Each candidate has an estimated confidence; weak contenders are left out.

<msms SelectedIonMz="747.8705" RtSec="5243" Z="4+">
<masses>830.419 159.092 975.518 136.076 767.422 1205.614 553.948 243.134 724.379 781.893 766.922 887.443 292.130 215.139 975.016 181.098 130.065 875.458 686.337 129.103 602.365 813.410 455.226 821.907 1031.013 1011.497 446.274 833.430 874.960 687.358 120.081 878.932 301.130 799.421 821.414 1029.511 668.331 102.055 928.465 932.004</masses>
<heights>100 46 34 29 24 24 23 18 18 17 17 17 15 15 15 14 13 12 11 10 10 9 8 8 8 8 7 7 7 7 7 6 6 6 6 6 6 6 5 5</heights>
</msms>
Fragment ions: Imm-E at 102.06; Imm-F at 120.08; Imm-W at 159.09; a2 at 215.14; b2 at 243.13; internal WN at 301.13; y4 at 446.27; internal PN[Deamidated]NK at 455.23; y15+++ at 553.95; y6 at 602.37; b7-H2O at 668.33; b7 at 686.34; y13++ at 724.38; y14++ at 781.89; b8 at 799.42; y15-H2O++ at 821.41; y15-NH3++ at 821.91; y15++ at 830.42; y8 at 833.43; y16-NH3++ at 878.93; y16++ at 887.44; b9 at 928.47; b10-H2O at 1011.50; b10 at 1029.51; y18++ at 1031.01; y11 at 1205.61
Ranking:
1. IESEGGLIETWNPN[Deamidated]NKPFQC[Carbamidomethyl]AGVALSR (probable)
2. IESEGGLIETWNPNN[Deamidated]KPFQC[Carbamidomethyl]AGVALSR (unlikely)
Too few site-determining ions to place the modification firmly.
Elemental formula: C130H202N36O43S; Precursor error: +2.7 ppm; Share of listed intensity explained: 65%; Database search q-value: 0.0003; Residues whose order the peaks leave open: I1-E2, S3-L7, N15-K16, P17-Q19, C20-A21, G22-V23, A24-R27

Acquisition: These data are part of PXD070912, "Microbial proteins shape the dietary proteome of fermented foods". Sample details: material: tempeh; extract: SDS lysate, S-Trap tryptic peptides. The digesting enzyme was trypsin. The spectra come from Orbitrap Exploris 480, and fragmentation was by HCD.